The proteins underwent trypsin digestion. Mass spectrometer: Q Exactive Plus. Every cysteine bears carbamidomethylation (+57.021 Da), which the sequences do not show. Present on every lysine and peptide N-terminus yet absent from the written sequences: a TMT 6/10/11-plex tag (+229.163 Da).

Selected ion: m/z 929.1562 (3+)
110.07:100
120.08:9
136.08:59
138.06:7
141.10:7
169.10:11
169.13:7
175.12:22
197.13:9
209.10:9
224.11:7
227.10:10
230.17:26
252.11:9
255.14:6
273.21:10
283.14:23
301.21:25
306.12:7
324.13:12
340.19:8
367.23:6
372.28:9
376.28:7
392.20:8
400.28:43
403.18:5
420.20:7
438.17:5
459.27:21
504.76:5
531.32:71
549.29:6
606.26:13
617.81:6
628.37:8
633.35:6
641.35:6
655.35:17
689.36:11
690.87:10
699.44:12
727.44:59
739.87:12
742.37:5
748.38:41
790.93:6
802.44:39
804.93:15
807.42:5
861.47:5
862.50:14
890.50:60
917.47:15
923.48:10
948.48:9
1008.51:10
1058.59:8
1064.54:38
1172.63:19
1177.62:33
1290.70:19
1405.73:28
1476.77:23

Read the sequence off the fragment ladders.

Since the precursor at m/z 929.1562 has charge 3+, its neutral mass is 2784.447 Da.

y ions in order from the C-terminus, measured from water plus a proton (19.018):
y1 175.12: +156.10 = R
y 459.27: +284.15 = a gap, perhaps Q + R
y 689.36: +230.09 = a gap, perhaps E + T, or M + V
y 802.44: +113.08 = L/I
y 917.47: +115.03 = D
y 1064.54: +147.07 = F
y 1177.62: +113.08 = L/I
y 1290.70: +113.08 = L/I
y 1405.73: +115.03 = D
y 1476.77: +71.04 = A
Remaining mass between the last y ion and MH+: 1308.68 = a gap, not read here

b series, N-terminal residue first, counted from a proton (1.007):
b1 301.21: +300.20 = A with the terminal +229.16
b2 400.28: +99.07 = V
b3 531.32: +131.04 = M
b4 628.37: +97.05 = P
b5 727.44: +99.07 = V
b6 890.50: +163.06 = Y
b8 1058.59: +168.09 = a gap, perhaps A + P
b9 1172.63: +114.04 = N

Joining the ladders at b 1172.63 and y 1476.77: 137.06 = H

The steps fix AVMPVY(168.09 Da)NHADLLFDL(230.09 Da)(284.15 Da)R, where a mass stands for residues that they leave open. Mass does not tell L from I, so L stands for either.

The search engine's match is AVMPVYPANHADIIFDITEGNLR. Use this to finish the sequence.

- PA: calculated 168.090, observed 168.09
- TE: calculated 230.090, observed 230.09
- GNL: calculated 284.148, observed 284.15
Calculated mass 2784.447 Da; observed 2784.447 Da.

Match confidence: 0.99
Marked peaks: 110.07 imm H; 120.08 imm F; 136.08 imm Y; 141.10 int. PA-CO; 169.10 int. PA; 169.13 int. PV-CO; 175.12 y1; 197.13 int. PV; 209.10 int. HA; 224.11 int. NH-CO; 230.17 whole tag; 252.11 int. NH; 273.21 a1; 283.14 int. PAN; 301.21 b1; 324.13 int. HAD; 372.28 a2; 400.28 b2; 420.20 int. PANH; 459.27 y4; 531.32 b3; 606.26 int. PANHAD; 628.37 b4; 655.35 b10²⁺; 689.36 y6; 690.87 b11²⁺; 699.44 a5; 727.44 b5; 739.87 b12-NH3²⁺; 748.38 b12²⁺; 802.44 y7; 804.93 b13²⁺; 807.42 y14²⁺; 861.47 b14²⁺; 862.50 a6; 890.50 b6; 917.47 y8; 923.48 parent-NH3³⁺; 948.48 y17²⁺; 1058.59 b8; 1064.54 y9; 1172.63 b9; 1177.62 y10; 1290.70 y11; 1405.73 y12; 1476.77 y13